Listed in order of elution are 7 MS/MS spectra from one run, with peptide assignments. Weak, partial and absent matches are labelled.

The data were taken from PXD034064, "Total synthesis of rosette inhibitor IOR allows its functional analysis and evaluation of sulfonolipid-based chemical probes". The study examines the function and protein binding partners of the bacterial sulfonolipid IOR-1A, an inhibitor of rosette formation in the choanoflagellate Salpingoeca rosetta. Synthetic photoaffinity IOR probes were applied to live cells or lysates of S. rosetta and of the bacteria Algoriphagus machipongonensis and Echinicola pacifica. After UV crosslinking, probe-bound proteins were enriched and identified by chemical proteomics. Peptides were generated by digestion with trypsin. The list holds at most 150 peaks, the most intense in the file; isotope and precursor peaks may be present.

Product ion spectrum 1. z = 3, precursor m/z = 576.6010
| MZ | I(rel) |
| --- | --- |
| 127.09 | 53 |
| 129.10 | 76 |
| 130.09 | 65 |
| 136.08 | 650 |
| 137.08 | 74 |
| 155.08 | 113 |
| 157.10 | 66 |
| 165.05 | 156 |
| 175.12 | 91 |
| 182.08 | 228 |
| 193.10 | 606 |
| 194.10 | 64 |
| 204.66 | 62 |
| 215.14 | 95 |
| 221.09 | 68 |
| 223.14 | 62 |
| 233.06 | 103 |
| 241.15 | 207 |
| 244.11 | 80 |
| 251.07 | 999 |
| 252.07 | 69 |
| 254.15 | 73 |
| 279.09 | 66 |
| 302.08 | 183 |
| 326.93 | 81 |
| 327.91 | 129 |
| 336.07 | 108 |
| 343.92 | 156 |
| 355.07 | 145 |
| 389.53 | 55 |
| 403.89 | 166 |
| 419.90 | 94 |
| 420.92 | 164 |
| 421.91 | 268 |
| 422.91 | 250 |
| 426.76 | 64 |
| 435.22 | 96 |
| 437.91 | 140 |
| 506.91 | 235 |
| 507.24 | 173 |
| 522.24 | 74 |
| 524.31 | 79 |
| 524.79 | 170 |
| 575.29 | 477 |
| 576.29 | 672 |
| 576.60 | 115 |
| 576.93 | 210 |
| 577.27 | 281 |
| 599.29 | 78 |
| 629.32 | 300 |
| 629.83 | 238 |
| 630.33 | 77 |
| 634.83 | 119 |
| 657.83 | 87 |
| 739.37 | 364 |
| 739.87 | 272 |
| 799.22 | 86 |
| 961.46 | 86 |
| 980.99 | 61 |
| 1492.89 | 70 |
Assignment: no peptide assigned

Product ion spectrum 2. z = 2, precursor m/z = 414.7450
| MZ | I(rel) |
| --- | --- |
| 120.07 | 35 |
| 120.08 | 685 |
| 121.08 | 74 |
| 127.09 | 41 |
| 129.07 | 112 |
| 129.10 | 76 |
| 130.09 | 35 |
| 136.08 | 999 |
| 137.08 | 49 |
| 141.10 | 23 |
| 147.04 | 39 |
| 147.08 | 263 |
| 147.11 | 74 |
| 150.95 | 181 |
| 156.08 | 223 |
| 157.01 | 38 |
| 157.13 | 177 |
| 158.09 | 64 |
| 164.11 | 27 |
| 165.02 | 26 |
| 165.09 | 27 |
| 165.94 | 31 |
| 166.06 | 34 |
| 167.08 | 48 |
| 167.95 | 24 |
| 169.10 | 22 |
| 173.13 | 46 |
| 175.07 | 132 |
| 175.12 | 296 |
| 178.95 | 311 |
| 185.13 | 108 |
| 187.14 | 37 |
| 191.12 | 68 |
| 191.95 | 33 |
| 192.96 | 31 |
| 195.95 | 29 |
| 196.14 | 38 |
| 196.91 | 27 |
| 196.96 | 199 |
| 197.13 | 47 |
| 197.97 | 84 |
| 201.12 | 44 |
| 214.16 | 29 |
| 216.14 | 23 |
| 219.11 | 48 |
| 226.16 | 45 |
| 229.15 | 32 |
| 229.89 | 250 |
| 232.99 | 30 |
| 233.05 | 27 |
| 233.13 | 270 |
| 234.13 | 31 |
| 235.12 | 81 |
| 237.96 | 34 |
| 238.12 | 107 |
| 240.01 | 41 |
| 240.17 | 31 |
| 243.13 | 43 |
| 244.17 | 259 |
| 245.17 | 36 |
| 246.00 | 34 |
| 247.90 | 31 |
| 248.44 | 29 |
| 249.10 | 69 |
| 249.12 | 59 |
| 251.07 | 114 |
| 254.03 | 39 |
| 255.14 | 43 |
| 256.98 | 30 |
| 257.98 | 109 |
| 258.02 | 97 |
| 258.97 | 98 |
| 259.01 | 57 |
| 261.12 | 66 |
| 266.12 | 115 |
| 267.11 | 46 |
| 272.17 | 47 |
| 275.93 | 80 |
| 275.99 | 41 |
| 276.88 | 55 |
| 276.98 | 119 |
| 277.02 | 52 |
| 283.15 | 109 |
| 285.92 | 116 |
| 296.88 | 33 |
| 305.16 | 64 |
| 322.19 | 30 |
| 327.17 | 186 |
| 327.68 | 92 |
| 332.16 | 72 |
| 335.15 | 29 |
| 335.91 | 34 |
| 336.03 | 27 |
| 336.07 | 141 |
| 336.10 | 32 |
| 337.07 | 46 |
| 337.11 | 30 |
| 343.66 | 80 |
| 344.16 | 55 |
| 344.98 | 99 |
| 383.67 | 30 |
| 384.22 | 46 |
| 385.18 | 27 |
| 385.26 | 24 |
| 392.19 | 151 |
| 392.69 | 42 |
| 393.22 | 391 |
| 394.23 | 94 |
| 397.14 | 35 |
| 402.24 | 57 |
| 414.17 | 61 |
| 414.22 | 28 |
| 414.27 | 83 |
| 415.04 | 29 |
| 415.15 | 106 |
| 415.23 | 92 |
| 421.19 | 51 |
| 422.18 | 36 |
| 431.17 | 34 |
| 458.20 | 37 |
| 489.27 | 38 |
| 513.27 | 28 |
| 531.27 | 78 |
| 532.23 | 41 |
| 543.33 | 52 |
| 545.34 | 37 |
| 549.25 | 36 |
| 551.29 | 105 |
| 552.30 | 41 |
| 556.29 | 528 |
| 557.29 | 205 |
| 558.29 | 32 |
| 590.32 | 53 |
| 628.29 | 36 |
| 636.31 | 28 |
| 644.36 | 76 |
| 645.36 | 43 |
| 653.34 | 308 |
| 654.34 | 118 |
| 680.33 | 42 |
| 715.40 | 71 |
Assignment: LALEGTPK 90%
Theoretical neutral mass: 827.4753 Da
Backbone bonds with an ion: 6 of 7
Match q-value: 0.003
Protein: tRNA uridine 5-carboxymethylaminomethyl modification enzyme MnmG (mnmG, A0A918ULF8)
Location: 108-115
What each peak is: 129.10 [y1-H2O] | 130.09 [y1-NH3] | 147.11 [y1] | 157.13 [a2] | 185.13 [b2] | 226.16 [y2-H2O] | 244.17 [y2] | 245.17 [y2 iso1] | 384.22 [y4-H2O] | 402.24 [y4] | 513.27 [y5-H2O] | 531.27 [y5] | 644.36 [y6] | 645.36 [y6 iso1] | 715.40 [y7]

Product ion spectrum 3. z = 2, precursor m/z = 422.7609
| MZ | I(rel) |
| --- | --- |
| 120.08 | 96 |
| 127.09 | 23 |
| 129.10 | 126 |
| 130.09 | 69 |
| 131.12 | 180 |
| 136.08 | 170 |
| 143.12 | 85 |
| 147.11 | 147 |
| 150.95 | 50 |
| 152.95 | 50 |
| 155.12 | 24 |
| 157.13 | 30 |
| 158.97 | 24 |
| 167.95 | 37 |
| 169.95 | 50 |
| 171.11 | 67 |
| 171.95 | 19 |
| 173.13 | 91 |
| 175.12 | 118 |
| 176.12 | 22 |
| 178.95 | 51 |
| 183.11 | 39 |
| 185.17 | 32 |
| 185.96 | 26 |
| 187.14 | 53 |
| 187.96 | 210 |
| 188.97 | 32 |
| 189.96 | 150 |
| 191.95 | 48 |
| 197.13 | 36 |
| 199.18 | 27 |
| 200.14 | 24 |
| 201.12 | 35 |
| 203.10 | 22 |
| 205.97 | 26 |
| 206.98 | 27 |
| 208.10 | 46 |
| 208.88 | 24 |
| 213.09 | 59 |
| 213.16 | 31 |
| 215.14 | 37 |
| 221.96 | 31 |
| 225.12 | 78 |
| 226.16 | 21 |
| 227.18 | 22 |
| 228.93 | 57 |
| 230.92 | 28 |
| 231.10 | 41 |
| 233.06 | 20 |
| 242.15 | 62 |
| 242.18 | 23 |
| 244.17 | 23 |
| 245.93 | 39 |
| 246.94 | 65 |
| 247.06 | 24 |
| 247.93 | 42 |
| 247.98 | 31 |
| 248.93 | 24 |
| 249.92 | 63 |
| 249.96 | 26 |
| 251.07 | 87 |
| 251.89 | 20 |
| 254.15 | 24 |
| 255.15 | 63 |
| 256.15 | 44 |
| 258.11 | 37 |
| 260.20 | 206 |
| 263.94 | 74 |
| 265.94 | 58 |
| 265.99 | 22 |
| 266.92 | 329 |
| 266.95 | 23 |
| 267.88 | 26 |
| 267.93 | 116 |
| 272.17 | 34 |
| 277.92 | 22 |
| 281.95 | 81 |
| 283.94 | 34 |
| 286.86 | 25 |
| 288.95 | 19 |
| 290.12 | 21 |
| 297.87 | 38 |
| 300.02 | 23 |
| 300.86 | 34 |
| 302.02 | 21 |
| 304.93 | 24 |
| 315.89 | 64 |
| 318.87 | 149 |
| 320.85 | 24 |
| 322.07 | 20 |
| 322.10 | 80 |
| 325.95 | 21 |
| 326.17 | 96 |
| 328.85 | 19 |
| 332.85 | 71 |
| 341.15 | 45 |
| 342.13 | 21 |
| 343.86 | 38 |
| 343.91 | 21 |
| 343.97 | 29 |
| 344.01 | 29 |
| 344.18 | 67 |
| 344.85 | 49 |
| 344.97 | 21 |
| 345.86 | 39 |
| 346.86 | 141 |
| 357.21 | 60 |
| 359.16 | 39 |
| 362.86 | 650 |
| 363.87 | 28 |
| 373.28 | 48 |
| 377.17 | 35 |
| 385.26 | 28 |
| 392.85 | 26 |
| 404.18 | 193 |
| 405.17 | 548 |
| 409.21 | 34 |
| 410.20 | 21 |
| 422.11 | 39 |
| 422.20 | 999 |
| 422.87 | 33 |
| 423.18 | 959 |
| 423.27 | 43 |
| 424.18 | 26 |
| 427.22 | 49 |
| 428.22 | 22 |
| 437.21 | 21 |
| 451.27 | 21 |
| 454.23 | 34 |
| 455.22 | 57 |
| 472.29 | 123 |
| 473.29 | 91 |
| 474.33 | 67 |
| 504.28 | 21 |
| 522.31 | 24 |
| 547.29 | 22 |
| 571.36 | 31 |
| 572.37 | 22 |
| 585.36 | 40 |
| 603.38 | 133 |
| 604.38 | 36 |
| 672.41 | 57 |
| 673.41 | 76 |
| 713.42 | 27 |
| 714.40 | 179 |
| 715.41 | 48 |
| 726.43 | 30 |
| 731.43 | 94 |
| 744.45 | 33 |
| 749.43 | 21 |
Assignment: LQETILK 95%
Theoretical neutral mass: 843.5066 Da
Backbone bonds with an ion: 6 of 6
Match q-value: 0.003
Protein: Phosphoenolpyruvate carboxylase (ppc, A0A918Q298)
Location: 261-267
What each peak is: 129.10 [y1-H2O] | 130.09 [y1-NH3] | 147.11 [y1] | 225.12 [b2-NH3] | 242.15 [b2] | 242.18 [y2-H2O] | 260.20 [y2] | 357.21 [y6-H2O²⁺] | 373.28 [y3] | 454.23 [b4-H2O] | 455.22 [b4-NH3] | 474.33 [y4] | 585.36 [y5-H2O] | 603.38 [y5] | 604.38 [y5 iso1] | 713.42 [y6-H2O] | 714.40 [y6-NH3] | 731.43 [y6]

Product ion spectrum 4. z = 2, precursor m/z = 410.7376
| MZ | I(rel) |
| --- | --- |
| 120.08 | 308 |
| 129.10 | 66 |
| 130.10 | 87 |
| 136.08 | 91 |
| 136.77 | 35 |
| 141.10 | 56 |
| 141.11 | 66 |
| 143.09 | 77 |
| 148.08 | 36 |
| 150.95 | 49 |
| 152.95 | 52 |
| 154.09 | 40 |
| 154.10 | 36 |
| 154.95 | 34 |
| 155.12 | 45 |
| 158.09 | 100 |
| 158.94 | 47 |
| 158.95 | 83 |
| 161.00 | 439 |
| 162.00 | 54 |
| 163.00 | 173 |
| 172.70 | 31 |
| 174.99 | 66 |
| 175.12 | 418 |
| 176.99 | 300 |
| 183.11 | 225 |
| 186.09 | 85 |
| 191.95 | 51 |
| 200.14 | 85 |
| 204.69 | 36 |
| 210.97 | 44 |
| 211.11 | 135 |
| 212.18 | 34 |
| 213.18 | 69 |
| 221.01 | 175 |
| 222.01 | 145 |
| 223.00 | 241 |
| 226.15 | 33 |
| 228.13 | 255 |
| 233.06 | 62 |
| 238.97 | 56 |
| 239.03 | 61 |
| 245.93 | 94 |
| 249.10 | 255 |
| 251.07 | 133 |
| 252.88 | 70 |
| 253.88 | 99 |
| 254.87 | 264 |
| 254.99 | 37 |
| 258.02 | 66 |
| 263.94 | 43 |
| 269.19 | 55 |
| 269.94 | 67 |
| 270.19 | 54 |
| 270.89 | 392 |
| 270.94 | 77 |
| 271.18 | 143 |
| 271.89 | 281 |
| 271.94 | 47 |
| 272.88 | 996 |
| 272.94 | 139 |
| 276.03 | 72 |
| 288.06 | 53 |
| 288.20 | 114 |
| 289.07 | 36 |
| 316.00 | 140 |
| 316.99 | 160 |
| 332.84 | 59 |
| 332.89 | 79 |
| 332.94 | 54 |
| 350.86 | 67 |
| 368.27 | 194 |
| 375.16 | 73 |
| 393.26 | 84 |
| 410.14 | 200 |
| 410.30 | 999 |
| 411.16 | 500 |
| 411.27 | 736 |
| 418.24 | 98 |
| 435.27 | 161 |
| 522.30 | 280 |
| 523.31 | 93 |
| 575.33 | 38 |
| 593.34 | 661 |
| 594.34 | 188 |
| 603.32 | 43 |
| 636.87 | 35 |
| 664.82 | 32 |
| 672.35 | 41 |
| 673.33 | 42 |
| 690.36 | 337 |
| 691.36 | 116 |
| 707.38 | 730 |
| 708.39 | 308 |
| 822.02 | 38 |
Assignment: INASFLR 98%
Theoretical neutral mass: 819.4603 Da
Backbone bonds with an ion: 6 of 6
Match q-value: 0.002
Protein: Membrane protein (GCM10007049_26350, A0A918Q4Q4)
Location: 277-283
What each peak is: 120.08 [F immonium] | 158.09 [y1-NH3] | 175.12 [y1] | 200.14 [a2] | 211.11 [b2-NH3] | 228.13 [b2] | 270.19 [y2-H2O] | 271.18 [a3] | 288.20 [y2] | 418.24 [y3-NH3] | 435.27 [y3] | 522.30 [y4] | 523.31 [y4 iso1] | 575.33 [y5-H2O] | 593.34 [y5] | 690.36 [y6-NH3] | 691.36 [y6-NH3 iso1] | 707.38 [y6] | 708.39 [y6 iso1]

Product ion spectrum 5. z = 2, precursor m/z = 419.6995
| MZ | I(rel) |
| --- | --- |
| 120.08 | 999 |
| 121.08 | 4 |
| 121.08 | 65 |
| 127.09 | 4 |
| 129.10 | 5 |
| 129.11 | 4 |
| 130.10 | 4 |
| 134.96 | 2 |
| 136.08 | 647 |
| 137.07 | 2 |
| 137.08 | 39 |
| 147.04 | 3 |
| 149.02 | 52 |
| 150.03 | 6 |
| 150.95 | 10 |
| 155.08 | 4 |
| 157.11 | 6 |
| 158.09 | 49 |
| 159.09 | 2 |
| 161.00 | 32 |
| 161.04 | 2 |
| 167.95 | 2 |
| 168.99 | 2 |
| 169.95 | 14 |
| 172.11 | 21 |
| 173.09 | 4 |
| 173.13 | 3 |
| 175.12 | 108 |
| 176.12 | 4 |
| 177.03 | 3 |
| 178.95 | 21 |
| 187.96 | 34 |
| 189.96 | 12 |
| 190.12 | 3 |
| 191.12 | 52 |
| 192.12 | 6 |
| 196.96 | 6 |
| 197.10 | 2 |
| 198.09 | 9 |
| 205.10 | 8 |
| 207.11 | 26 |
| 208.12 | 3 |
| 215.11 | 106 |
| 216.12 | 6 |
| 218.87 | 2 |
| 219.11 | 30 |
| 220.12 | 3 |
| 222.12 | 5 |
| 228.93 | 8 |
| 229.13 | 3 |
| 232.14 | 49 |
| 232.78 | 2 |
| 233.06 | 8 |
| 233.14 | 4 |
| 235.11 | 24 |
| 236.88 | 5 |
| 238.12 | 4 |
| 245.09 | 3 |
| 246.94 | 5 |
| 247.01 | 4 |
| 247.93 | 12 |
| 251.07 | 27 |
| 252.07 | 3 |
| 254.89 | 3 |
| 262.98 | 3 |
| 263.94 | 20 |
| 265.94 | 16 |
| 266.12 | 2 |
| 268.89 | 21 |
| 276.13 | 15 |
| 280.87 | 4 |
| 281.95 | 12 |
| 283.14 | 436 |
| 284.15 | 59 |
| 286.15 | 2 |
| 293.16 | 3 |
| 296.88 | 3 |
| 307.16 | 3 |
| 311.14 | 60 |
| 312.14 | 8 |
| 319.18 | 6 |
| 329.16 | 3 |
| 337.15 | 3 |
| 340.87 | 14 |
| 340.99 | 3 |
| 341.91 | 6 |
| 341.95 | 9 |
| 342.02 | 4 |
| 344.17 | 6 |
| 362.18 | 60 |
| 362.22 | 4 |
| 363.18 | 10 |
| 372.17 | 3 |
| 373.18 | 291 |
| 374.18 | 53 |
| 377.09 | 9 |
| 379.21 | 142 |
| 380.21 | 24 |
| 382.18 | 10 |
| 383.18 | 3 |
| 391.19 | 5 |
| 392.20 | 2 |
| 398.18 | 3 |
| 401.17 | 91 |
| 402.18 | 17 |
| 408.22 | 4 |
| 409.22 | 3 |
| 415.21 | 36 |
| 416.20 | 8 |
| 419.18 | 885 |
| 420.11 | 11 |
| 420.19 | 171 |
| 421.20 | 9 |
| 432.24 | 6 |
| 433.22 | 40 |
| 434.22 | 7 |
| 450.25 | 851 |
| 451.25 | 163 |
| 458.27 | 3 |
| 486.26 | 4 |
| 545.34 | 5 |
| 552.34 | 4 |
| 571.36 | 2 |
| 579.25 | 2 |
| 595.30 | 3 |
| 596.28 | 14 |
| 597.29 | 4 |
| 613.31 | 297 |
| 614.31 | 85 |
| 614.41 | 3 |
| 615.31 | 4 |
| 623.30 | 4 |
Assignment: no reliable match

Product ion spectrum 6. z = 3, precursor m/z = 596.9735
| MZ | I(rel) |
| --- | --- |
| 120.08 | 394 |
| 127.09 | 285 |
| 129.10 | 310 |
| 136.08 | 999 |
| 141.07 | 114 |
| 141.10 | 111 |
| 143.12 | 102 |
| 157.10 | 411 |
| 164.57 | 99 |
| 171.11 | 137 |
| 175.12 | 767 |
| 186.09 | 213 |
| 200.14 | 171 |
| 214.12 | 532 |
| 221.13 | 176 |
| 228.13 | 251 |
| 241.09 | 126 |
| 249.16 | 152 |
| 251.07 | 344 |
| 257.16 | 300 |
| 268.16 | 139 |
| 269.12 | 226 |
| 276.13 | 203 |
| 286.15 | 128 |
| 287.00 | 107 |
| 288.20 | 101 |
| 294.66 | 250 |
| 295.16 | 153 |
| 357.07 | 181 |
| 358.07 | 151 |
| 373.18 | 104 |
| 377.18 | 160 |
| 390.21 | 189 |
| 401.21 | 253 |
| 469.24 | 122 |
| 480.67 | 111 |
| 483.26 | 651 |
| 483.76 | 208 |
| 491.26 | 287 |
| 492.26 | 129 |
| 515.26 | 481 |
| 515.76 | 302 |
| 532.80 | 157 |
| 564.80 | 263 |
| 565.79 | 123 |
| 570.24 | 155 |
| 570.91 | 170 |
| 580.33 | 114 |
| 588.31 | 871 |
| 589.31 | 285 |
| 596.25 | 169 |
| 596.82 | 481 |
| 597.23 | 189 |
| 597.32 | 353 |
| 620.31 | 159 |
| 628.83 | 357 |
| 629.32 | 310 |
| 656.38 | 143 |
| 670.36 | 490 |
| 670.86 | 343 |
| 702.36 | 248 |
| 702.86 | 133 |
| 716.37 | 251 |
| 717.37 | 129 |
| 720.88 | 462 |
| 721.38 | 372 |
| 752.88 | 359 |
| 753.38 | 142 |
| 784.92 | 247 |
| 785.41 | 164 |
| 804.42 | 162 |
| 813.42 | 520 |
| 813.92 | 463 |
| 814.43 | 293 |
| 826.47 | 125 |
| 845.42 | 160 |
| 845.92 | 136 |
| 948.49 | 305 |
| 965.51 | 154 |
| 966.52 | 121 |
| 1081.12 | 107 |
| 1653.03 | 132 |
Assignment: VGGATFQVPM(ox)EVRPER 99%
Theoretical neutral mass: 1787.8989 Da
Backbone bonds with an ion: 11 of 15
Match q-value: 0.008
What each peak is: 120.08 [F immonium] | 129.10 [a2] | 157.10 [b2] | 175.12 [y1] | 186.09 [int GGA] | 214.12 [b3] | 286.15 [y2-H2O] | 401.21 [y3] | 483.26 [y8-CH4SO²⁺] | 483.76 [y8-CH4SO²⁺ iso1] | 515.26 [y8²⁺] | 515.76 [y8²⁺ iso1] | 532.80 [y9-CH4SO²⁺] | 564.80 [y9²⁺] | 596.82 [y10-CH4SO²⁺] | 597.32 [y10-CH4SO²⁺ iso1] | 620.31 [y10-NH3²⁺] | 628.83 [y10²⁺] | 629.32 [y10²⁺ iso1] | 656.38 [y5] | 670.36 [y11-CH4SO²⁺] | 670.86 [y11-CH4SO²⁺ iso1] | 702.36 [y11²⁺] | 702.86 [y11²⁺ iso1] | 720.88 [y12-CH4SO²⁺] | 721.38 [y12-CH4SO²⁺ iso1] | 752.88 [y12²⁺] | 753.38 [y12²⁺ iso1] | 813.42 [y15-CH4SO²⁺] | 813.92 [y15-CH4SO²⁺ iso1] | 814.43 [y15-CH4SO²⁺ iso2] | 845.42 [y15²⁺] | 845.92 [y15²⁺ iso1] | 965.51 [y8-CH4SO] | 966.52 [y8-CH4SO iso1]

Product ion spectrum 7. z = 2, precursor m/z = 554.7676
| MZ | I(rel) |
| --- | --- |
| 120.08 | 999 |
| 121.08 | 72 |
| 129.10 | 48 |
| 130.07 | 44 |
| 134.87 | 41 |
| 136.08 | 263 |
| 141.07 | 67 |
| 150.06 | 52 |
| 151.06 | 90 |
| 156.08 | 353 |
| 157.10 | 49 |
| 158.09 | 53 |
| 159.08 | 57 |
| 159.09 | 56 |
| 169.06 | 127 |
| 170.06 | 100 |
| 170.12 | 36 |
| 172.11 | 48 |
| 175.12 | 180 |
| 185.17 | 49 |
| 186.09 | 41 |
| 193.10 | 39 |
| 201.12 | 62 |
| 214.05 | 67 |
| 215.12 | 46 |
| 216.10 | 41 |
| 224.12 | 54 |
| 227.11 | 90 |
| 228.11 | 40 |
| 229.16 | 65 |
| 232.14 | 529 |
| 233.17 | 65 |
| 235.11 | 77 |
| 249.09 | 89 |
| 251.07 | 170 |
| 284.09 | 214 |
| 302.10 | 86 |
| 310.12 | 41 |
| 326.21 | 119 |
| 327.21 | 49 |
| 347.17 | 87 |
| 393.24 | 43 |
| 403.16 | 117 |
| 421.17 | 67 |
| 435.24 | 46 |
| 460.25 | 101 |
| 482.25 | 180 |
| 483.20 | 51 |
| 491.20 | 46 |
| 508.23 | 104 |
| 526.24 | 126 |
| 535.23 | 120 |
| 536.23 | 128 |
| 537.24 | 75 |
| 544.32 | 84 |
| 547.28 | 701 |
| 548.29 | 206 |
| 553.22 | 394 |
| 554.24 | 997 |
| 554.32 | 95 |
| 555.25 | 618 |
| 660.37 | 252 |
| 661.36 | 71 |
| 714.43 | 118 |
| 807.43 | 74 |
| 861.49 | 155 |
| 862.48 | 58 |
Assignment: EGDFISLDGR 99%
Theoretical neutral mass: 1107.5197 Da
Backbone bonds with an ion: 7 of 9
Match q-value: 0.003
Protein: Pyruvate, phosphate dikinase (ppdK, A0A918Q8T7)
Location: 490-499
What each peak is: 120.08 [F immonium] | 121.08 [F immonium iso1] | 158.09 [y1-NH3] | 159.08 [a2] | 169.06 [b2-H2O] | 175.12 [y1] | 201.12 [int IS] | 215.12 [y2-NH3] | 232.14 [y2] | 284.09 [b3-H2O] | 302.10 [b3] | 347.17 [y3] | 460.25 [y4] | 547.28 [y5] | 548.29 [y5 iso1] | 660.37 [y6] | 807.43 [y7]